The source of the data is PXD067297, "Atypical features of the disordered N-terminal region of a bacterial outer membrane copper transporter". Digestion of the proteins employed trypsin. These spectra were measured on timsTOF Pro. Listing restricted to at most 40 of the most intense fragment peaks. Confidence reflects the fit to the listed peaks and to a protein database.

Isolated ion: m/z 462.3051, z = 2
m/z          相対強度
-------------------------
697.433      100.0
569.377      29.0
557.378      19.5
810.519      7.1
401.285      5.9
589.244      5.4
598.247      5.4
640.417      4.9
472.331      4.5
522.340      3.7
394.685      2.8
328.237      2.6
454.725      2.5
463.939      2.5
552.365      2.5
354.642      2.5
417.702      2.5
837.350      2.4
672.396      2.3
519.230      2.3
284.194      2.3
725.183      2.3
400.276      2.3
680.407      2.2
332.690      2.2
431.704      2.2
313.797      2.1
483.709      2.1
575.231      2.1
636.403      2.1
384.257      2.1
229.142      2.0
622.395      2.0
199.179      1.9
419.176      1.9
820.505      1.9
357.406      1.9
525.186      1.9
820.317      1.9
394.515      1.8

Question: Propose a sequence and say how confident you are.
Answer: IIGAPALIR (99%)

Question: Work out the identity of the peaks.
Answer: 199.179 is a2, 284.194 is b3, 384.257 is y3-NH3, 401.285 is y3, 472.331 is y4, 569.377 is y5, 636.403 is b7, 640.417 is y6, 680.407 is y7-NH3, 697.433 is y7, 810.519 is y8

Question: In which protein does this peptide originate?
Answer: Ferrochelatase (hemH, B8GW40), residues 34 to 42.

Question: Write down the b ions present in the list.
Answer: b3 and b7.

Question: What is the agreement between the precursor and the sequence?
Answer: Calculated m/z: 462.3055; error: -0.8 ppm.

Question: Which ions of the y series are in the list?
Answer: y3, y4, y5, y6, y7 and y8.